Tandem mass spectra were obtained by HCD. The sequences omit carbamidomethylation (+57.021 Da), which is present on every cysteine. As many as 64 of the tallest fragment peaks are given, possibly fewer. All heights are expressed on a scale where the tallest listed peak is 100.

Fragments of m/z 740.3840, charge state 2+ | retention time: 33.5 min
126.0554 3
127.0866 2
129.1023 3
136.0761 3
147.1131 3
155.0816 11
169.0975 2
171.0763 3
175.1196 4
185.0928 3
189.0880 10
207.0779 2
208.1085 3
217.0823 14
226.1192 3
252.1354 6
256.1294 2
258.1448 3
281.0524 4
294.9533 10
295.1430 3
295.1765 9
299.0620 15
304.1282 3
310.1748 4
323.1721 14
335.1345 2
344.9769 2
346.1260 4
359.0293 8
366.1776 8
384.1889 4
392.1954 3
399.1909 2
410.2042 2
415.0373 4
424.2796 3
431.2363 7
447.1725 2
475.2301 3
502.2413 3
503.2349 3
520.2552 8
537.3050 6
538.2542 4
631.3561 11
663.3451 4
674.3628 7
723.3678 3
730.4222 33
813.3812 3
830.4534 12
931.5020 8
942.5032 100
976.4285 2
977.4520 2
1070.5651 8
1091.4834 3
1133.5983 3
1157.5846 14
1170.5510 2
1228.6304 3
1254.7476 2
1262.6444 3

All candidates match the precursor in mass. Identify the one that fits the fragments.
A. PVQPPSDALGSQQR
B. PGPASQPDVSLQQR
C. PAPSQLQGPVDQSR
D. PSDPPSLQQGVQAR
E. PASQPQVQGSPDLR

B, which is PGPASQPDVSLQQR. b and y ion matches: 2 for A, 13 for B, 2 for C, 2 for D and 4 for E.

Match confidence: almost certain, 99%
Peak labels:
127.0866  a2+
155.0816  b2+
169.0975  int. PA
175.1196  y1+
226.1192  int. QP
252.1354  b3+
256.1294  int. PAS
295.1765  a4+
323.1721  b4+
384.1889  int. PASQ
392.1954  b5-H2O+
399.1909  int. PDVS
410.2042  b5+
431.2363  y3+
520.2552  b6-H2O+
631.3561  y5+
663.3451  y12++
730.4222  y6+
942.5032  y8+
1070.5651  y9+
1157.5846  y10+
1228.6304  y11+